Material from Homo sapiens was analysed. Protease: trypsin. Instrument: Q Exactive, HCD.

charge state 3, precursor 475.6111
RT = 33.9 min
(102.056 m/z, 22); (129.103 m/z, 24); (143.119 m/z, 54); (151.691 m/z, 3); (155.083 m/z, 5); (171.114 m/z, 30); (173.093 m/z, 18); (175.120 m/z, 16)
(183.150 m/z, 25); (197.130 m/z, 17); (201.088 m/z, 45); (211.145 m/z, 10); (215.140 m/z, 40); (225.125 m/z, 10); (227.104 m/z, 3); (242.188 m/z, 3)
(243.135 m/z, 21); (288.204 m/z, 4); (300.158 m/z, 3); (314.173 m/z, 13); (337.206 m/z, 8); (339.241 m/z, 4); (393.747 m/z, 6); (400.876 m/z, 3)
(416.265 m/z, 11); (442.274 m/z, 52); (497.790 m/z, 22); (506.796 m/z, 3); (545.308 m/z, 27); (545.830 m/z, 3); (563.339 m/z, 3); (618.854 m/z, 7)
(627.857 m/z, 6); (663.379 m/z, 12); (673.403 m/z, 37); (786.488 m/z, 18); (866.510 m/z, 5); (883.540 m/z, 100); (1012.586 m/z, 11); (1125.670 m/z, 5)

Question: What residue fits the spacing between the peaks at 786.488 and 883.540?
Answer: A difference of 97.052 is observed; it matches proline (P), residue mass 97.053.

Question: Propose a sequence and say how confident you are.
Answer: VAELEPLKEQLR [very high]

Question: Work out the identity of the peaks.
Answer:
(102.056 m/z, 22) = imm E; (129.103 m/z, 24) = ?; (143.119 m/z, 54) = a2; (151.691 m/z, 3) = ?; (155.083 m/z, 5) = ?; (171.114 m/z, 30) = b2; (173.093 m/z, 18) = int. AE-28; (175.120 m/z, 16) = y1
(183.150 m/z, 25) = int. PL-28; (197.130 m/z, 17) = ?; (201.088 m/z, 45) = int. AE; (211.145 m/z, 10) = int. PL; (215.140 m/z, 40) = int. EL-28; (225.125 m/z, 10) = int. EL-18; (227.104 m/z, 3) = int. EP; (242.188 m/z, 3) = int. LK
(243.135 m/z, 21) = int. EL; (288.204 m/z, 4) = y2; (300.158 m/z, 3) = b3; (314.173 m/z, 13) = int. AEL; (337.206 m/z, 8) = y5^2; (339.241 m/z, 4) = int. PLK; (393.747 m/z, 6) = y6^2; (400.876 m/z, 3) = ?
(416.265 m/z, 11) = y3; (442.274 m/z, 52) = y7^2; (497.790 m/z, 22) = y8-18^2; (506.796 m/z, 3) = y8^2; (545.308 m/z, 27) = y4; (545.830 m/z, 3) = ?; (563.339 m/z, 3) = y9^2; (618.854 m/z, 7) = y10-18^2
(627.857 m/z, 6) = y10^2; (663.379 m/z, 12) = y11^2; (673.403 m/z, 37) = y5; (786.488 m/z, 18) = y6; (866.510 m/z, 5) = y7-17; (883.540 m/z, 100) = y7; (1012.586 m/z, 11) = y8; (1125.670 m/z, 5) = y9

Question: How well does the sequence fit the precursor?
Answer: From the calculated m/z, 475.6084, an error of +5.6 ppm follows.